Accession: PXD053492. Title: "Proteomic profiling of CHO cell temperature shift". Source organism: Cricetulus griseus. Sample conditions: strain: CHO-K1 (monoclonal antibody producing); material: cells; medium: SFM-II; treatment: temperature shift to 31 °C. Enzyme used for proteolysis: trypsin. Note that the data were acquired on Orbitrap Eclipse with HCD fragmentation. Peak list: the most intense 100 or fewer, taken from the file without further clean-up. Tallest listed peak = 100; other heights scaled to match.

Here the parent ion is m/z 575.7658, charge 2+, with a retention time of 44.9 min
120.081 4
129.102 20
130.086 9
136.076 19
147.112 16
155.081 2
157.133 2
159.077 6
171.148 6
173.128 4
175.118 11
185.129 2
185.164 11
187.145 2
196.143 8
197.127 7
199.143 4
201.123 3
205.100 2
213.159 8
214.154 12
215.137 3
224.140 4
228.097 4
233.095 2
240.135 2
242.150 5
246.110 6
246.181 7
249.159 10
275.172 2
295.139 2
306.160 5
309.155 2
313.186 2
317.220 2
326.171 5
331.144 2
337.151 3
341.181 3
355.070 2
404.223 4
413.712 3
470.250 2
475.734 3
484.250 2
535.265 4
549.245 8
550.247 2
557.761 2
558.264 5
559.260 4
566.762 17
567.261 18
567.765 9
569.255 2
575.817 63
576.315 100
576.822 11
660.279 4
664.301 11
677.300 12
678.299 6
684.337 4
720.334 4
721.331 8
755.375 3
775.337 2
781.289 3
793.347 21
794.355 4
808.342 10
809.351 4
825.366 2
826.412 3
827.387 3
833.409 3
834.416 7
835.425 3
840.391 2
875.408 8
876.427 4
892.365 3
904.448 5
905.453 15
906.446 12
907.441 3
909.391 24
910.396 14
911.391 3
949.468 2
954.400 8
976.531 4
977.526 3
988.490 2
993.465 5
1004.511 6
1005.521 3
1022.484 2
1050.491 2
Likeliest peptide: QLTMQNEMR
Probability: 99%
PTMs: none
Elemental formula: C45H79N15O16S2
Intensity explained: 24%
Bonds covered: 6 of 8
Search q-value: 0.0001
Observed mass: 1149.517 Da
Assigned peaks: 175.118 [y1], 306.160 [y2], 549.245 [y4], 677.300 [y5], 808.342 [y6], 909.391 [y7], 242.150 [b2], 660.279 [y5-17], 892.365 [y7-17], 224.140 [b2-18], 326.171 [b3-17], 214.154 [a2], 566.762 [parent-18^2], 567.261 [parent-17^2], 550.247 [y4+i], 567.765 [parent-17^2+i], 678.299 [y5+i], 809.351 [y6+i], 910.396 [y7+i], 911.391 [y7+2i]
Further peaks fit a co-eluting peptide: ERGDYVLAVK, charge 2, m/z 575.31; its peaks: 147.112 [y1], 246.181 [y2], 317.220 [y3], 720.334 [b6], 833.409 [b7], 904.448 [b8]